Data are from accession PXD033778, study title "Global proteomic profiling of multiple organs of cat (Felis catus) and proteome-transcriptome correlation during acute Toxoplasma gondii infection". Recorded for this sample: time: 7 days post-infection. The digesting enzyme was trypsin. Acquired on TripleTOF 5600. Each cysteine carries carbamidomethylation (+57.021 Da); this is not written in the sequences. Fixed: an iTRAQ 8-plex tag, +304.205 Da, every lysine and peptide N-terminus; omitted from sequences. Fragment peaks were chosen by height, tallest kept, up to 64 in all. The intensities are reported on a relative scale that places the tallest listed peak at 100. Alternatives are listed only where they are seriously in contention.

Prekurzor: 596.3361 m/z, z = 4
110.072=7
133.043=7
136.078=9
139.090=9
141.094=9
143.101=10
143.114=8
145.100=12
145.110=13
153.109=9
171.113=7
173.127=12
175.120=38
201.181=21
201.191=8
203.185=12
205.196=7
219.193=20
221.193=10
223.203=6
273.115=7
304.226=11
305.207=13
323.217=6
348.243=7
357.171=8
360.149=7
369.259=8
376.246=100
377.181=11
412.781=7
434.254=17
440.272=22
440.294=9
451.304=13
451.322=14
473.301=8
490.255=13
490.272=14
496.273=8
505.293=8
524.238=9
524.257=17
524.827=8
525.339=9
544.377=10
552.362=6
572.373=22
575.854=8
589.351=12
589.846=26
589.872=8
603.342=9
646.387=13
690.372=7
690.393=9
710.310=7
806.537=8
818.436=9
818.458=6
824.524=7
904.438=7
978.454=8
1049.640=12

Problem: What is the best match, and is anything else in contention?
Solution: KSPQELLCGASLISDR
ID confidence: firm

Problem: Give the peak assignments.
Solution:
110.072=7 ?
133.043=7 imm(C(cam))
136.078=9 ?
139.090=9 ?
141.094=9 ?
143.101=10 ?
143.114=8 ?
145.100=12 ?
145.110=13 ?
153.109=9 ?
171.113=7 ?
173.127=12 ?
175.120=38 y1
201.181=21 ?
201.191=8 ?
203.185=12 ?
205.196=7 ?
219.193=20 ?
221.193=10 ?
223.203=6 ?
273.115=7 y2-NH3
304.226=11 ?
305.207=13 ?
323.217=6 ?
348.243=7 ?
357.171=8 ?
360.149=7 y3-NH3
369.259=8 b1++
376.246=100 ?
377.181=11 y3
412.781=7 b2++
434.254=17 ?
440.272=22 ?
440.294=9 ?
451.304=13 ?
451.322=14 ?
473.301=8 ?
490.255=13 y4
490.272=14 ?
496.273=8 ?
505.293=8 ?
524.238=9 ?
524.257=17 ?
524.827=8 ?
525.339=9 b4++
544.377=10 ?
552.362=6 ?
572.373=22 ?
575.854=8 ?
589.351=12 ?
589.846=26 b5++
589.872=8 ?
603.342=9 y5
646.387=13 b6++
690.372=7 y6
690.393=9 ?
710.310=7 ?
806.537=8 b2-H2O
818.436=9 y8
818.458=6 ?
824.524=7 b2
904.438=7 ?
978.454=8 y9
1049.640=12 b4

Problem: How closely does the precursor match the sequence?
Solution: Calculation gives m/z 596.3372, hence an error of -1.9 ppm.

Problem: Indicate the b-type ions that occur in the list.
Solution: b1, b2, b4, b5 and b6.

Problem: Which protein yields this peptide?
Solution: Prothrombin (F2, P00735, Bos taurus), residues 387 to 402; number of other genes with the same peptide: 1.

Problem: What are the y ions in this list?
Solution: y1, y3, y4, y5, y6, y8 and y9.